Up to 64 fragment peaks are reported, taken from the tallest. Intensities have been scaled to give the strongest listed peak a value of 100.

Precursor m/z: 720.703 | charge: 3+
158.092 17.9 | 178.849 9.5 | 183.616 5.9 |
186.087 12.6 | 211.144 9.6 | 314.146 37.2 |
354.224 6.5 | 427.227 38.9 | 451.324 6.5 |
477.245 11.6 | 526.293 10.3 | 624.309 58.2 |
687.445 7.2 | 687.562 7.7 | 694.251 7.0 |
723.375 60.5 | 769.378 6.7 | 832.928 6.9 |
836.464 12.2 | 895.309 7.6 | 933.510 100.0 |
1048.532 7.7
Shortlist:
1) (cam)-GAQLVADGLETDPIVFTSNR, probability 75%
2) anything else, probability 25%
Observed mass: 2159.087 Da
Peak assignments: 933.51 (y8), 723.38 (y6), 624.31 (y5), 427.23 (b4), 314.15 (b3), 158.09 (a2), 186.09 (b2), 836.46 (y7), 477.25 (y4), 526.29 (b5), 211.14 (internal-PI), 1048.53 (y9), 769.38 (b8)

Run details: The biological source of the sample is Flavobacterium johnsoniae. Recorded for this sample: strain: CJ1827 (streptomycin-resistant derivative of ATCC 17061); material: cell lysate; medium: Casitone Yeast Extract (CYE); extract: anti-GFP co-immunoprecipitation after DSSO cross-linking. Enzymatic digestion was performed using trypsin. Mass spectrometer: Q Exactive Plus. Note that fragments of known charge are reported as if singly charged.